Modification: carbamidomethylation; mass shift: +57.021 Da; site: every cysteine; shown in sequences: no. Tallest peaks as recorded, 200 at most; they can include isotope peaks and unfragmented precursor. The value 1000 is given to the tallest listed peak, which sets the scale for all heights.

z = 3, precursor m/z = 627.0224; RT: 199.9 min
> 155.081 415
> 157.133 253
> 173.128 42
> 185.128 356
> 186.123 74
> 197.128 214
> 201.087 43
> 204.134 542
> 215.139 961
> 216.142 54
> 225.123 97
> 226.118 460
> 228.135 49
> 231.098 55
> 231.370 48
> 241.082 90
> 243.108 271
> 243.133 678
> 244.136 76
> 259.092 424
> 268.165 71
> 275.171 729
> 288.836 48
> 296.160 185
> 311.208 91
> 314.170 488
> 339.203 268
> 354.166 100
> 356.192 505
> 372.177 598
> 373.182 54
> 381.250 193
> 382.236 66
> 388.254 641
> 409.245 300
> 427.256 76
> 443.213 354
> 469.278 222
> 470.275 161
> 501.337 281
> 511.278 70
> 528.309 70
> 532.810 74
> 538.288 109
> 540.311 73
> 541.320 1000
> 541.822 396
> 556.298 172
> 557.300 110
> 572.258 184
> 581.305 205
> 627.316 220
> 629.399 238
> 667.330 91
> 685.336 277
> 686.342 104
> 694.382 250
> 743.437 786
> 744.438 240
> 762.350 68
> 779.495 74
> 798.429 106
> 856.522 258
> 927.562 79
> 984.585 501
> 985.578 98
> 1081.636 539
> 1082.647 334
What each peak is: y_11(2+) 541.320 | a_2 215.139 | y_7 743.437 | y_3 275.171 | b_2 243.133 | y_4 388.254 | int LEE 372.177 | y_2 204.134 | y_11 1081.636 | int INQ 356.192 | y_10 984.585 | b_3 314.170 | int PGA 226.118 | int EE 259.092 | int PG 155.081 | y_11(2+) isotope 541.822 | int IA 185.128 | int ALEE 443.213 | y_11 isotope 1082.647 | b_4-H2O 409.245 | y_5 501.337 | b_6 685.336 | int NQ 243.108 | int LPGA 339.203 | y_8 856.522 | int IA-CO 157.133 | y_7 isotope 744.438 | y_6 629.399 | int INQI 469.278 | int PGAINQ 581.305 | b_3-H2O 296.160 | b_5 556.298 | b_5 isotope 557.300 | b_5-H2O 538.288 | b_7 798.429 | b_6 isotope 686.342 | int LEE-H2O 354.166 | b_2-H2O 225.123 | b_6-H2O 667.330 | int EE-H2O 241.082 | y_9 927.562 | b_2 isotope 244.136 | b_4 427.256 | y_2-H2O 186.123 | y_11-NH3(2+) 532.810 | int LPG 268.165 | int EE-CO 231.098 | a_2 isotope 216.142 | int LEE isotope 373.182 | int IN 228.135
Hits:
- EIALEELPGAINQILAGK 99%
Modifications: none | Mass error: -0.5 ppm | Species: Pseudomonas aeruginosa | Observed mass: 1878.045 Da | Stretches of unproven order: E1-I2, G17-K18

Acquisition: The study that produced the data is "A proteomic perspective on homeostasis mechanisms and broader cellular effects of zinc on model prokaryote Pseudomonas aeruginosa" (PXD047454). The specimen is from Pseudomonas aeruginosa PAO1. Sample details: material: cells; medium: M9 minimal medium; time: 16 h (mid-log phase). Protease used: trypsin. The measurements were made on Q Exactive.